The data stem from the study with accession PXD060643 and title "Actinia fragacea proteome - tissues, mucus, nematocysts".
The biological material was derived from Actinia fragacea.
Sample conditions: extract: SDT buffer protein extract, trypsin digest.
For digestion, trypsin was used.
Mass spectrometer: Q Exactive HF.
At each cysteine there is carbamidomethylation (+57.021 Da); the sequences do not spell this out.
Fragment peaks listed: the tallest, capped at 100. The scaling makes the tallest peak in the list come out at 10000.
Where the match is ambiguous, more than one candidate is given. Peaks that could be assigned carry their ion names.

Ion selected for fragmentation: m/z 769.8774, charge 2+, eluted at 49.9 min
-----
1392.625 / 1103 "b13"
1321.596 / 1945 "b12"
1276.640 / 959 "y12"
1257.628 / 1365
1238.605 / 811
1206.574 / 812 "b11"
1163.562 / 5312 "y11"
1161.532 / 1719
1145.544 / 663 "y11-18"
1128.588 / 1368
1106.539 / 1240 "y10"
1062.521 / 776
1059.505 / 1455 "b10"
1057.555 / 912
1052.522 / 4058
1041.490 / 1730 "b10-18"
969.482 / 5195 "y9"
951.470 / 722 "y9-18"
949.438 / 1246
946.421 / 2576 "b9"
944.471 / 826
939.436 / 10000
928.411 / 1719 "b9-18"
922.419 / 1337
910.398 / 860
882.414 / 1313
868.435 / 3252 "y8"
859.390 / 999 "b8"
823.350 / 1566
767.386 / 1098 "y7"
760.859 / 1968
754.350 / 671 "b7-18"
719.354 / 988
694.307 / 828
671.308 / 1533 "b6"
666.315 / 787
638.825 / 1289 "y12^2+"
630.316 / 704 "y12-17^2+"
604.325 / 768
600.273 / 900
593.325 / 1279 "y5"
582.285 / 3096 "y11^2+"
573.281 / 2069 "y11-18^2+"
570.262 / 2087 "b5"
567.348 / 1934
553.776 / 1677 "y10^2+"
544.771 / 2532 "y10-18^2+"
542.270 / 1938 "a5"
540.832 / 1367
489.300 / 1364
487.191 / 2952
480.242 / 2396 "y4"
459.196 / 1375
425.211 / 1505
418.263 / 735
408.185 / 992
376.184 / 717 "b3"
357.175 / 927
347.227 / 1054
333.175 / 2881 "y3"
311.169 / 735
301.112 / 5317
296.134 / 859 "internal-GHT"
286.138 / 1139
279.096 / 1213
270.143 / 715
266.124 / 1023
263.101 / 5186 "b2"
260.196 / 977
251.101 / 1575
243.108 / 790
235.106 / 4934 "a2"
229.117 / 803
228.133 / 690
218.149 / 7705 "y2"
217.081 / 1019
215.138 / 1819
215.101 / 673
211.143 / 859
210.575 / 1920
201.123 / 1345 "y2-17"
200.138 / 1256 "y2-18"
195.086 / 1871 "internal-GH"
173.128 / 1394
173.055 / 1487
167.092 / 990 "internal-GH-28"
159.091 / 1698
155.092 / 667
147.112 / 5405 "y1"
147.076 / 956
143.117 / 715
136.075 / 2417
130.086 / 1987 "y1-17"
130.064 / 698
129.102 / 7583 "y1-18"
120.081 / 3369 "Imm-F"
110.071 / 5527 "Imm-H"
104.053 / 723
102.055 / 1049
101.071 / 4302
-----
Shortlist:
- DFIGHTTSSIFDAK	99%
Molecular formula: C69H103N17O23
Theoretical neutral mass: 1537.7413 Da
Mass error: -0.7 ppm
Cleavages seen: 12 of 13
Protein match: Glyceraldehyde-3-phosphate dehydrogenase (LOC116300146, A0A6P8I9T7)
Protein positions: 285-298
Precursor neutral mass: 1537.740 Da
Specificity: one end was not made by the enzyme
Stretches of unproven order: D1-F2